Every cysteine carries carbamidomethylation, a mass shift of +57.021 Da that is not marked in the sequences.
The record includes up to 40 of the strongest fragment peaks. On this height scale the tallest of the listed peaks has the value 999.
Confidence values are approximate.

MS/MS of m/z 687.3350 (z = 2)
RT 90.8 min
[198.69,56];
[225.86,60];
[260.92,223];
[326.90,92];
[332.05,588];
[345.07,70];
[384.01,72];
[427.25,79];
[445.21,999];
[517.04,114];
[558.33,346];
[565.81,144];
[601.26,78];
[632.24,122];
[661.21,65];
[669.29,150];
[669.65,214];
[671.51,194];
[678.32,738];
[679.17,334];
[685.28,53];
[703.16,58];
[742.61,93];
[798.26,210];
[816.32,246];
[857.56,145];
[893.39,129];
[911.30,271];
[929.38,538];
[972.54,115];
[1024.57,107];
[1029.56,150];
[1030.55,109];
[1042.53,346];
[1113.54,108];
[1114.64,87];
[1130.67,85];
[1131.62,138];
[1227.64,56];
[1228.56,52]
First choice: N(deam)GATGDDALILANK
Certainty: confident, 99%
Calculated mass: 1372.6834 Da
Explained intensity: 78%
Protein: DUF4214 domain-containing protein (TOL2_C14170, K0NFB3)
Organism: Desulfobacula toluolica
Fragment assignments:
332.05  y3
445.21  y4
558.33  y5
671.51  y6
742.61  y7
857.56  y8
972.54  y9
1029.56  y10
1130.67  y11
565.81  y11^2
601.26  y12^2
345.07  b4
517.04  b6
632.24  b7
703.16  b8
816.32  b9
929.38  b10
1042.53  b11
1113.54  b12
1227.64  b13
427.25  y4-H2O
384.01  b5-H2O
685.28  b8-H2O
798.26  b9-H2O
1024.57  b11-H2O
678.32  parent-H2O^2
1030.55  y10 isotope
1114.64  b12 isotope
1228.56  b13 isotope

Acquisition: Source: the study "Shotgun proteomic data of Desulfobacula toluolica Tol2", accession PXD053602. The sample was taken from Desulfobacula toluolica Tol2. The study compares proteomes of the sulfate-reducing bacterium Desulfobacula toluolica Tol2 grown on different organic substrates, as part of a comparative proteogenomic analysis of six Desulfobacteraceae members. Soluble proteins were analysed by gel-free shotgun proteomics for each substrate condition. Cell pellets lysed in urea/thiourea buffer, reduced, alkylated, trypsin digested in solution; 1 µg peptides separated by nanoLC (25 cm C18, 240-min gradient) and analysed on an amaZon speed ETD ion trap, positive mode, top-20 MS/MS. Recorded for this sample: strain: Tol2; material: cells. The digesting enzyme was trypsin. Mass spectrometer used: Bruker Daltonics amaZon series. Fragment tolerance: 0.5 m/z.